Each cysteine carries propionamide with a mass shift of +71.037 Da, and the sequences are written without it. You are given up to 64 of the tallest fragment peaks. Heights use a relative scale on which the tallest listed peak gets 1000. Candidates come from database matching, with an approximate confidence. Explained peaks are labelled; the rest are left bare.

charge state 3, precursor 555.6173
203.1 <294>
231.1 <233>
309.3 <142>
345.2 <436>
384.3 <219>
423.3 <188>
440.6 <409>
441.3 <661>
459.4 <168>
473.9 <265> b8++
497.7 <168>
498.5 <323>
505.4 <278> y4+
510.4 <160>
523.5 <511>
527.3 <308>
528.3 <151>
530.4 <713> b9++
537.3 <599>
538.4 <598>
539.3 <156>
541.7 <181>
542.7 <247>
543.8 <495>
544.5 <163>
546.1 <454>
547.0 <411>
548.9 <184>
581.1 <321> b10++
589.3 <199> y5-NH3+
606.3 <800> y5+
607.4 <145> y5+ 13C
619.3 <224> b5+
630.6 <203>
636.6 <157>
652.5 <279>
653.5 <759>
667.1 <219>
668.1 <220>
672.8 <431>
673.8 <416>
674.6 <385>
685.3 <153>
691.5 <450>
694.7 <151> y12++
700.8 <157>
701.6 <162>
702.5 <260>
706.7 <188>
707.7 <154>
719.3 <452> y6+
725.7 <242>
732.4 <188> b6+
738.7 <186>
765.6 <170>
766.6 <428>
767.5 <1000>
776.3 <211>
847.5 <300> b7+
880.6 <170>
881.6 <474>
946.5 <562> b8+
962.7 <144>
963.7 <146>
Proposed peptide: YNLDIIDVITEDNK
How sure: 0.99
PTMs: none
Calculated mass: 1663.8305 Da
Mass error: -0.2 ppm
Share of listed intensity explained: 23%
Backbone bonds with an ion: 7 of 13
Organism: Clostridioides difficile

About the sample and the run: The sample analysed here came from Clostridioides difficile 630. Sample conditions: strain: 630Δerm; material: cells; extract: cytosolic protein fraction; medium: brain heart infusion (BHI) complex medium; time: late exponential phase; internal standard: 15N-labelled cells grown on 15N-CDCM. Digestion: trypsin. Note that the data were acquired on LTQ Orbitrap Velos with CID fragmentation. Fragment tolerance: 0.5 m/z.